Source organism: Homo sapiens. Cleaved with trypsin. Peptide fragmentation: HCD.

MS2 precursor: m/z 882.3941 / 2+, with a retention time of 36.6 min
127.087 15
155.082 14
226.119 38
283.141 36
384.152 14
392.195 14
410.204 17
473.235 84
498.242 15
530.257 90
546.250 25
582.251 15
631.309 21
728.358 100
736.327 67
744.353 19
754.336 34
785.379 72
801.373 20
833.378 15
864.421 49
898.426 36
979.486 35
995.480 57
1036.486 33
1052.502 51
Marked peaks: 473.235 = y5 | 530.257 = y6 | 631.309 = y7 | 728.358 = y8 | 785.379 = y9 | 979.486 = y11 | 864.421 = y10-H2O | 127.087 = internal GP-CO | 155.082 = internal GP | 226.119 = internal PQ | 283.141 = internal GPQ | 410.204 = internal PGPTG
Best candidate: [+43.0058]-N[+0.9840]GETGPQGPPGPTGPGGDK, 0.80; [+43.0058]-NGETGPQ[+0.9840]GPPGPTGPGGDK, 0.10
The peaks do not settle the modification site.
Precursor neutral mass: 1762.774 Da